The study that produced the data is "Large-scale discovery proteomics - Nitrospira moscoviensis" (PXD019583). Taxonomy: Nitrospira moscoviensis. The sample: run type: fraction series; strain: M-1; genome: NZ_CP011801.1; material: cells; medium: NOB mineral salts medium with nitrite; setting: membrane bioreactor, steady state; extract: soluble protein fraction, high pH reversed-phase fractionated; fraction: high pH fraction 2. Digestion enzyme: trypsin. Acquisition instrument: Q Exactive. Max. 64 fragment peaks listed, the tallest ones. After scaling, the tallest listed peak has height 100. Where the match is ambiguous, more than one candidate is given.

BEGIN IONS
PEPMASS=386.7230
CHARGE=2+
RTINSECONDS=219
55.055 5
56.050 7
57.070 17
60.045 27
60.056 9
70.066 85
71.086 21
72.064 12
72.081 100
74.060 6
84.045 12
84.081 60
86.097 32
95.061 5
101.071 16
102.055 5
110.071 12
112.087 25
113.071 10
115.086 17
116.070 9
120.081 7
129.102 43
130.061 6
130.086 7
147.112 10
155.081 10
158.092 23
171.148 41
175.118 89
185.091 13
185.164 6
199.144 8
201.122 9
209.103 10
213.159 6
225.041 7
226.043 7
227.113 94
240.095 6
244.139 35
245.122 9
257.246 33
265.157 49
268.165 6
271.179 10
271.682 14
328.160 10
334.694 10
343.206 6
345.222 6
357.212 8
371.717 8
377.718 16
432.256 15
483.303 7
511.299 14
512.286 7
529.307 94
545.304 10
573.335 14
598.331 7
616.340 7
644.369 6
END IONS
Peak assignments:
175.118: y1 +R
432.256: y4 +GLS
529.307: y5 +P
265.157: y5^2
343.206: y6^2 +R
244.139: b2 +SR
511.299: b5 +PGL
598.331: b6 +S
158.092: y1-NH3
245.122: y2-NH3
512.286: y5-NH3
334.694: y6-NH3^2
227.113: b2-NH3
60.045: a1
483.303: a5
377.718: p-H2O^2
155.081: int PG
201.122: int LS
268.165: int PGL
70.066: imm. P
86.097: imm. L/I
112.087: imm. R-NH3
Peptide call: SRPGLSR - 99%
PTMs: none
Chemical formula: C31H57N13O10
Explained intensity: 52%
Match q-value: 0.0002
Organism: Nitrospira moscoviensis
Observed mass: 771.431 Da